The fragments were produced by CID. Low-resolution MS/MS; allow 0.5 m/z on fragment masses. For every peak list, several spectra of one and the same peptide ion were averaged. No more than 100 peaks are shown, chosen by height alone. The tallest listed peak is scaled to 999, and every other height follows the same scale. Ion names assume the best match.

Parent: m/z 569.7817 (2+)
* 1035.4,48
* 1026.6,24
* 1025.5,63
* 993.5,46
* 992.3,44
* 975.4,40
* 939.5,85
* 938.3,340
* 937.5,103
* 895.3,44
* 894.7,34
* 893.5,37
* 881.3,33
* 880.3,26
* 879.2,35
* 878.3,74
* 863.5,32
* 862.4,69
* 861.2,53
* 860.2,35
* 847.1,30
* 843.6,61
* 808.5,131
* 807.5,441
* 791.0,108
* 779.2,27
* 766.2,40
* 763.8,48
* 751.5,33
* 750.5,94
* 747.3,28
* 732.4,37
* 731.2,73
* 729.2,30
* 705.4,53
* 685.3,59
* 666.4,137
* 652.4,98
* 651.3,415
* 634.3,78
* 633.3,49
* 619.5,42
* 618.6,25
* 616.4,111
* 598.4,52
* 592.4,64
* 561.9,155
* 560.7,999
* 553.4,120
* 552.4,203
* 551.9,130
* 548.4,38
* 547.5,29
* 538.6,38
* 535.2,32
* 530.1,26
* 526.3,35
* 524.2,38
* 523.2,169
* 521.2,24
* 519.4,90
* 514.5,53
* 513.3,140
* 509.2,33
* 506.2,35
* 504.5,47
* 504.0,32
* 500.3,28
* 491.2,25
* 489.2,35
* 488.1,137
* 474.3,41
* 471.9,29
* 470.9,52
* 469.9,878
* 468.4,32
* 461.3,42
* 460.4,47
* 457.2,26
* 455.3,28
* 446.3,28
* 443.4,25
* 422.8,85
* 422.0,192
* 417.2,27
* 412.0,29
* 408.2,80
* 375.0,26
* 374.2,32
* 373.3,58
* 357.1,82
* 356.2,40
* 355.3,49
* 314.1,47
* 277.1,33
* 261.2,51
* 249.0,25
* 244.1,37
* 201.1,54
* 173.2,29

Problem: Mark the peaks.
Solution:
  261.2 y2
  408.2 y3
  523.2 y4
  651.3 y5
  750.5 y6
  807.5 y7
  938.3 y8
  469.9 y8++
  1025.5 y9
  513.3 y9++
  201.1 b2
  488.1 b5
  616.4 b6
  731.2 b7
  878.3 b8
  992.3 b9
  633.3 y5-H2O
  634.3 y5-NH3
  314.1 b3-H2O
  975.4 b9-NH3
  173.2 a2
  560.7 p-H2O++
  489.2 b5 iso1
  524.2 y4 iso1
  652.4 y5 iso1
  751.5 y6 iso1
  808.5 y7 iso1
  879.2 b8 iso1
  1026.6 y9 iso1

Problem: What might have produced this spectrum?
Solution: LSMGVQDFNK (0.99)

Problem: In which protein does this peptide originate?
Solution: Oxygen-independent coproporphyrinogen III oxidase (hemN, P32131), residues 167 to 176.

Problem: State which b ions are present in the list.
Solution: b2, b5, b6, b7, b8 and b9.

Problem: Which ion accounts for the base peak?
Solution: The peak at m/z 560.7 belongs to p-H2O++, i.e. the whole peptide after loss of water.